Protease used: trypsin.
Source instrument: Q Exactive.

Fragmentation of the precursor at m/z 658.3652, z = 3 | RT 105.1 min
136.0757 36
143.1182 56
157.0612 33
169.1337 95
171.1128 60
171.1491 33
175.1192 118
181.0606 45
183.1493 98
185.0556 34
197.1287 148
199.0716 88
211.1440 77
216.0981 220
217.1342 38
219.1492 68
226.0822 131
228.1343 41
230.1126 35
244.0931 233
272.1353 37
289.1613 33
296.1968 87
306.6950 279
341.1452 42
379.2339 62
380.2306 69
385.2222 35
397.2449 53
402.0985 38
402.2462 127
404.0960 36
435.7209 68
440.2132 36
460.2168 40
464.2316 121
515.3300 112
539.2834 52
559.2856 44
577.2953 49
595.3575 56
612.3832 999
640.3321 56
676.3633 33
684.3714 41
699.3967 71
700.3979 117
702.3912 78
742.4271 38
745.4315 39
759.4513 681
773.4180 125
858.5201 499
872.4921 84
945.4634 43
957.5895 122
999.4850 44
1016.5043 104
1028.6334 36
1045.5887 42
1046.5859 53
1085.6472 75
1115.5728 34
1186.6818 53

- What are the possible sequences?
  NEPVVTFTGAVVFPIINR
Estimated probability: 0.99

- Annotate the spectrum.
  143.12 = int AV-CO | 169.13 = int PV-CO | 171.11 = int AV | 175.12 = y1 | 183.15 = int PI-CO | 197.13 = int PV | 211.14 = int PI | 216.10 = a2 | 226.08 = b2-H2O | 228.13 = int IN | 230.11 = int TGA | 244.09 = b2 | 272.14 = y2-NH3 | 289.16 = y2 | 296.20 = int PVV | 306.70 = y5^2 | 341.15 = b3 | 380.23 = y6^2 | 385.22 = y3-NH3 | 397.24 = int PVVT | 402.25 = y3 | 440.21 = b4 | 515.33 = y4 | 539.28 = b5 | 595.36 = y5-NH3 | 612.38 = y5 | 640.33 = b6 | 742.43 = y6-NH3 | 759.45 = y6 | 858.52 = y7 | 945.46 = b9 | 957.59 = y8 | 999.49 = b10-NH3 | 1016.50 = b10 | 1028.63 = y9 | 1085.65 = y10 | 1115.57 = b11

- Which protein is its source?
  Inner membrane protein YqiK (MXAN_3571, Q1D6G2), residues 46 to 63.